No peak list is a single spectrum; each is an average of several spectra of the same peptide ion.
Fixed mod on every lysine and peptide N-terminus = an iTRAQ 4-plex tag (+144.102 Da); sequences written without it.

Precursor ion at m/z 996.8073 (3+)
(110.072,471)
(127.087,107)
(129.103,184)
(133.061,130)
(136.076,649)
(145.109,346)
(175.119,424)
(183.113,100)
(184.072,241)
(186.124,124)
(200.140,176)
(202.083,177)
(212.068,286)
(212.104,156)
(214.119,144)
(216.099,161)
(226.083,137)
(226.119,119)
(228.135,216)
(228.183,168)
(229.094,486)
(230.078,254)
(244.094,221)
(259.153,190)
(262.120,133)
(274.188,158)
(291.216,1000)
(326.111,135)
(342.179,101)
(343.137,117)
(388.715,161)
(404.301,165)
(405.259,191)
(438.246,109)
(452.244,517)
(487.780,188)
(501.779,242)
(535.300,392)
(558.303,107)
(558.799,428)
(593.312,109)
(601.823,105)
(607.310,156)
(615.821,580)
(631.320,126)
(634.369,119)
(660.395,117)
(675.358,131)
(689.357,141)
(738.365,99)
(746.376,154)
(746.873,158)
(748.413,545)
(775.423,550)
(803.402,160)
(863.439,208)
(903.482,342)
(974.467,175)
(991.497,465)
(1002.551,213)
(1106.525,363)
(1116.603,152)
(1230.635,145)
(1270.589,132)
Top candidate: NEKDQVNNFNNNYDQDNVFNVR [near certain]
Molecular formula: C121[13C]6H190N38[15N]2O44; Calculated mass: 2987.4002 Da; Stretches of unproven order: E2-K3, N12-Y13, F19-N20
Annotation: 136.076 -> immonium Y, 615.821 -> b8++, 775.423 -> b4, 748.413 -> y6, 452.244 -> b5++, 229.094 -> int NN, 991.497 -> y8, 558.799 -> b7++, 175.119 -> y1, 535.300 -> y4, 1106.525 -> y9, 145.109 -> whole tag, 903.482 -> b5, 230.078 -> int DN, 501.779 -> b6++, 244.094 -> int DQ, 228.135 -> int QV, 1002.551 -> b6, 863.439 -> y7, 259.153 -> b1, 202.083 -> int DN-CO, 200.140 -> int QV-CO, 974.467 -> y8-NH3, 216.099 -> int DQ-CO, 803.402 -> b11++, 274.188 -> y2, 746.873 -> b10++ isotope, 607.310 -> b8-NH3++, 746.376 -> b10++, 1230.635 -> b8, 214.119 -> int VN, 689.357 -> b9++, 262.120 -> int NF, 186.124 -> int VN-CO, 634.369 -> y5, 660.395 -> b3, 343.137 -> int NNN, 342.179 -> int QVN

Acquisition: Species sampled: Plasmodium falciparum. Fragmentation | HCD.